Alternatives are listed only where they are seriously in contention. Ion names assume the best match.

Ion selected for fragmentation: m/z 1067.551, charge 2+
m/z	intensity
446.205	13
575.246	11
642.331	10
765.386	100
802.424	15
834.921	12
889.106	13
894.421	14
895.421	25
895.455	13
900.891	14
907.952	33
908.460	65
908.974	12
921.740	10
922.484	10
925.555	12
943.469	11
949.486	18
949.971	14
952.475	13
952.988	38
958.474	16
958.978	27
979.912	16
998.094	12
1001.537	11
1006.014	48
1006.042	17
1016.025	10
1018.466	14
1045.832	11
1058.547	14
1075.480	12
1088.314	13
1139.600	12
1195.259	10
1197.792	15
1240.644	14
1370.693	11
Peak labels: [(765.386, "y7"), (894.421, "y8"), (952.475, "y18 2+"), (1240.644, "b12"), (907.952, "b17 2+"), (958.474, "b18 2+"), (895.455, "y17-NH3 2+"), (943.469, "y18-H2O 2+"), (949.486, "b18-H2O 2+"), (949.971, "b18-NH3 2+"), (1006.014, "b19-H2O 2+"), (1058.547, "p-H2O 2+"), (446.205, "internal-PYNA"), (908.460, "b17 2+ isotope"), (958.978, "b18 2+ isotope")]
Plausible peptides:
1. VMPSPKVSDTVVEPYNATLS (prob. 90%)
Modifications: none
Calculated monoisotopic mass: 2133.0664 Da

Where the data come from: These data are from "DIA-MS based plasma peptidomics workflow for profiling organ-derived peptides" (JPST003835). The sample derives from Mus musculus. Recorded for this sample: material: cerebellum; extract: endogenous peptide extract. Data were acquired on peptides that had not been treated with a protease. The data come from timsTOF HT.